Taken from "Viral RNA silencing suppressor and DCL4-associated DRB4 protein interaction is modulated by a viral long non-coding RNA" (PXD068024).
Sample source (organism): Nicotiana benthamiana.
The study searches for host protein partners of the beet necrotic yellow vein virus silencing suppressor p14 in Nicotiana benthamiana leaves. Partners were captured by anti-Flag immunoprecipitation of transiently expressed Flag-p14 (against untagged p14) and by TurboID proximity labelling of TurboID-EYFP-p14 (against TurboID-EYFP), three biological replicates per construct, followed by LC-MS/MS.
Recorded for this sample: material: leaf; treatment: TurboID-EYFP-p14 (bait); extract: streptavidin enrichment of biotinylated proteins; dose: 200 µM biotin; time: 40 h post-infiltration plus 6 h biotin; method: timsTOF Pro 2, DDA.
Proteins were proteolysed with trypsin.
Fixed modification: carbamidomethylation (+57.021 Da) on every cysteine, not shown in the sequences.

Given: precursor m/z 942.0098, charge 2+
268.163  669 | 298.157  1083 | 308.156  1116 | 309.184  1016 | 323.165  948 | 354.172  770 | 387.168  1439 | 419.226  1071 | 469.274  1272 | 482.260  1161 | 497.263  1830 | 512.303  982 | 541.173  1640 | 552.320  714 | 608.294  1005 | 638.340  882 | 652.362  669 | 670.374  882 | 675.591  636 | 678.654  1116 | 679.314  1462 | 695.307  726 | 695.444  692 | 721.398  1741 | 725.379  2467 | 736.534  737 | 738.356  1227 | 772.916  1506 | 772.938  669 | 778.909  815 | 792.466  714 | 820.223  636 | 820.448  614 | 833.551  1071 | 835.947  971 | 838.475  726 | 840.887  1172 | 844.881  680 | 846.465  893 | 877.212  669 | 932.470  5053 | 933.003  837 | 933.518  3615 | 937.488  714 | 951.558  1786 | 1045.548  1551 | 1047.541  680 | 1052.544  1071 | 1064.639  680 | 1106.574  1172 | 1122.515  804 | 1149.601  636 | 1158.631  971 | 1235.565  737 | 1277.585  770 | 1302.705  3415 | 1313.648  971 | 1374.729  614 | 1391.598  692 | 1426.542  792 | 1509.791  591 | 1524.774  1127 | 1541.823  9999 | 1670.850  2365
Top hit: LVEPAAGSIIIDDVDISR (0.90)
PTMs: none
Theoretical neutral mass: 1882.0048 Da
Share of listed intensity explained: 40%
Cleavages seen: 8 of 17
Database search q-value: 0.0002
Measured neutral mass: 1882.005 Da
Stretches of unproven order: L1-V2, P4-A6, D12-R18
Labelled peaks: b7 (638.340), b8 (725.379), b9-H2O (820.448), y16++ (835.947), b9 (838.475), y8 (932.470), prec-H2O++ (933.003), b10 (951.558), y9 (1045.548), b11 (1064.639), y10 (1158.631), y12 (1302.705), y15-NH3 (1524.774), y15 (1541.823), y16 (1670.850)